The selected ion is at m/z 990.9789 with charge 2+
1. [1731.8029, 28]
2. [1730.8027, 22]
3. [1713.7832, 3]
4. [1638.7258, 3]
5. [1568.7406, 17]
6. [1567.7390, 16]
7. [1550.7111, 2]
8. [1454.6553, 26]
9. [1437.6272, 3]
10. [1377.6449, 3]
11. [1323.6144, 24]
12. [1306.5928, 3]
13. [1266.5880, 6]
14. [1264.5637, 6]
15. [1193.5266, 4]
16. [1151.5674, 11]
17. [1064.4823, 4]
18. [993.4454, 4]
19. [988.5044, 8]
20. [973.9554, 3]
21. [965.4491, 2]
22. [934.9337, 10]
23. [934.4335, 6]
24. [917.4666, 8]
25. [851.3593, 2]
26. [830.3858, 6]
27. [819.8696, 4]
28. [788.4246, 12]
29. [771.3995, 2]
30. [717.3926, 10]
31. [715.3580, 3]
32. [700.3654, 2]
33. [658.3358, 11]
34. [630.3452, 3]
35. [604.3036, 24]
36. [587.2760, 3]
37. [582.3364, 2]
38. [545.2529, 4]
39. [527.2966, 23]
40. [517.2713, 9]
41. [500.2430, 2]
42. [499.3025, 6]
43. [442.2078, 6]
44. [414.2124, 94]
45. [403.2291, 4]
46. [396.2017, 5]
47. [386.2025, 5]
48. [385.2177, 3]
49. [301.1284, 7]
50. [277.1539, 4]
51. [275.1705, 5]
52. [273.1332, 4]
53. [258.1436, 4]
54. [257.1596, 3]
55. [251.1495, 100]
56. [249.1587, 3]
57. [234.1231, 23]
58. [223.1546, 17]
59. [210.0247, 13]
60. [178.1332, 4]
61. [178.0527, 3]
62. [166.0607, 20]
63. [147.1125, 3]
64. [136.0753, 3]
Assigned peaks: Imm-Y (136.0753); y1 (147.1125); a2 (223.1546); internal YI-CO (249.1587); b2 (251.1495); y2-H2O (257.1596); y2-NH3 (258.1436); internal HY-CO (273.1332); y2 (275.1705); internal YI (277.1539); internal HY (301.1284); y3-H2O (385.2177); y3-NH3 (386.2025); b3-H2O (396.2017); y3 (403.2291); b3 (414.2124); a4 (499.3025); y4-NH3 (500.2430); y4 (517.2713); b4 (527.2966); internal HYIM (545.2529); y5-NH3 (587.2760); y5 (604.3036); a5 (630.3452); b5 (658.3358); y6-NH3 (700.3654); b6 (715.3580); y6 (717.3926); y7-NH3 (771.3995); y7 (788.4246); b7 (830.3858); y8 (917.4666); y16^2+ (934.4335); y16^2+ iso1 (934.9337); a8 (965.4491); y9 (988.5044); b8 (993.4454); b9 (1064.4823); y10 (1151.5674); b10 (1193.5266); b11 (1264.5637); y11 (1266.5880); y12-NH3 (1306.5928); y12 (1323.6144); b12 (1377.6449); y13-NH3 (1437.6272); y13 (1454.6553); y14-NH3 (1550.7111); y14 (1567.7390); y14 iso1 (1568.7406); y15-NH3 (1713.7832); y15 (1730.8027); y15 iso1 (1731.8029)
Peptide: LHYIMGDYAEALSNQQK
Chance of being right: 99%
Mods: none | Chemical formula: C87H133N23O28S | Precursor error: +1.1 ppm | Backbone bonds with an ion: 16 of 16 | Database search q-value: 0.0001 | Order not fixed by the main ion series: none

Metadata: The study's record names Homo sapiens and Mus musculus. Protein digestion was performed with trypsin. Note that the instrument was Q Exactive.